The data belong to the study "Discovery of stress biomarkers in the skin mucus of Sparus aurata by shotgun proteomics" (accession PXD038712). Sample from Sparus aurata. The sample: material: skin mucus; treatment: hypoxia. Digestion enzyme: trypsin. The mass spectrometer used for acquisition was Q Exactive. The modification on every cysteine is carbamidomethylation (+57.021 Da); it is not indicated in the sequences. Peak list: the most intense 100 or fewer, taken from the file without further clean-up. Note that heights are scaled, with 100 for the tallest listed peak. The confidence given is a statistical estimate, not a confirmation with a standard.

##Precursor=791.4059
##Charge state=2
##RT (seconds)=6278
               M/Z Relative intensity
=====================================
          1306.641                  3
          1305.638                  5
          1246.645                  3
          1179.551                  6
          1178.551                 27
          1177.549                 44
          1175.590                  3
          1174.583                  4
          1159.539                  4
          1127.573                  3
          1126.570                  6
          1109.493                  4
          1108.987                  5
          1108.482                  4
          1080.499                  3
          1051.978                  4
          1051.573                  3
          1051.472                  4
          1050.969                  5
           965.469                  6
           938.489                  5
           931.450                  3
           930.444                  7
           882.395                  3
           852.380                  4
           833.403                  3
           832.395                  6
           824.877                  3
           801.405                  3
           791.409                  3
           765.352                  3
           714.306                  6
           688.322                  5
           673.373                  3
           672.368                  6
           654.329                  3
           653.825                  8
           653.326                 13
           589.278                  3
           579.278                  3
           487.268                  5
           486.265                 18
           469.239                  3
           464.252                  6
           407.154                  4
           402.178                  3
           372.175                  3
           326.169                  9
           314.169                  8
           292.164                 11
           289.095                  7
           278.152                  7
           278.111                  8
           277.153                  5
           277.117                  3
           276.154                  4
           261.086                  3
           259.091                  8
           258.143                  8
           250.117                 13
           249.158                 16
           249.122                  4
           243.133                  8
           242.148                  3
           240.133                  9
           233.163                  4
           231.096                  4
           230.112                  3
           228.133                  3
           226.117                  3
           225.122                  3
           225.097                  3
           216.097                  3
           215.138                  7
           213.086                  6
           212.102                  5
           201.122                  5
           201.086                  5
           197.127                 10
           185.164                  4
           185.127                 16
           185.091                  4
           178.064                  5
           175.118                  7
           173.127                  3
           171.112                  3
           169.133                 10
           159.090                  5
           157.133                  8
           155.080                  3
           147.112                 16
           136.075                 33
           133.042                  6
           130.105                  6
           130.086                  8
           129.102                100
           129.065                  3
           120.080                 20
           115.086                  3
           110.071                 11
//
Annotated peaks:
147.112  y1
278.152  y2
464.252  y4
579.278  y5
765.352  y6
852.380  y7
965.469  y8
1080.499  y9
1177.549  y10
589.278  y10++
1305.638  y11
653.326  y11++
277.153  b2
129.102  y1-H2O
130.086  y1-NH3
1159.539  y10-H2O
249.158  a2
326.169  int(PDL)
714.306  int(PDLSWD)
136.075  immonium Y
159.090  immonium W
130.105  y1-H2O 13C
653.825  y11++ 13C
654.329  y11++ 13C2
1178.551  y10 13C
1179.551  y10 13C2
1306.641  y11 13C
Proposed peptide: LYKPDLSWDSVMK, confident
Calculated monoisotopic mass: 1580.7909 Da | Mass error: +4.0 ppm | Bond coverage: 10 of 12 | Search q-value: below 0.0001 | Protein: Gamma-interferon-inducible lysosomal thiol reductase (ifi30, B2RFS3) | Measured neutral mass: 1580.797 Da